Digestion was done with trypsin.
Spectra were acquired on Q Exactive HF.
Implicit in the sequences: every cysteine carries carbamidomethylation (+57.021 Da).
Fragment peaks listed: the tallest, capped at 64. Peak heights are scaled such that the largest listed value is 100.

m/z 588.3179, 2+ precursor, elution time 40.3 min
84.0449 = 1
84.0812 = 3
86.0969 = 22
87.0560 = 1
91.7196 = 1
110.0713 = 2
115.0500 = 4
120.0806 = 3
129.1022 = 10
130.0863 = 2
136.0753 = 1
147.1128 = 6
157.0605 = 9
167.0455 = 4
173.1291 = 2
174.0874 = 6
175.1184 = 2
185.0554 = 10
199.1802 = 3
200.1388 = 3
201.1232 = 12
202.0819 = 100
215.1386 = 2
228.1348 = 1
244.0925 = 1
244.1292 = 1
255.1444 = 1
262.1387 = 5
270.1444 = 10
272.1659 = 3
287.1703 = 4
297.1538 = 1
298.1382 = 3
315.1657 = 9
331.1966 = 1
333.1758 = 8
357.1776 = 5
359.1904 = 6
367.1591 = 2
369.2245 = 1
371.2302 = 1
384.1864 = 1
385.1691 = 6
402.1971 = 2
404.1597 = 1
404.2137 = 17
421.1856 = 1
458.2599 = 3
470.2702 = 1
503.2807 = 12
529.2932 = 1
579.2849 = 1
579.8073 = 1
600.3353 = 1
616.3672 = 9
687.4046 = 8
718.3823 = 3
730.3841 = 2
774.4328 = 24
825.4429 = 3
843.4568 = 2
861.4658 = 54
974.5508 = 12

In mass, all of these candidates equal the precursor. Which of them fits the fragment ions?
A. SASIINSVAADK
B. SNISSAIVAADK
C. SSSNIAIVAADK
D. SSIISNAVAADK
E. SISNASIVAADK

B, sequence SNISSAIVAADK. Count of matched b and y ions: 7 for A, 14 for B, 8 for C, 6 for D and 10 for E.

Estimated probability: 99%
Peak assignments: y1 = 147.1128; y2 = 262.1387; y3 = 333.1758; y4 = 404.2137; y5 = 503.2807; y6 = 616.3672; y7 = 687.4046; y8 = 774.4328; y9 = 861.4658; y10 = 974.5508; b2 = 202.0819; b3 = 315.1657; b4 = 402.1971; b9 = 843.4568; y1-H2O = 129.1022; y1-NH3 = 130.0863; y2-H2O = 244.1292; b2-NH3 = 185.0554; b3-H2O = 297.1538; b3-NH3 = 298.1382; b4-H2O = 384.1864; b4-NH3 = 385.1691; b9-H2O = 825.4429; a2 = 174.0874; a3 = 287.1703; precursor-NH3^2+ = 579.8073; IS-CO internal = 173.1291; NI-CO internal = 200.1388; IS internal = 201.1232; NI internal = 228.1348; VAAD internal = 357.1776; ISSA internal = 359.1904; SAIV internal = 371.2302; Imm-K-NH3 = 84.0812; Imm-L/I = 86.0969; Imm-N = 87.0560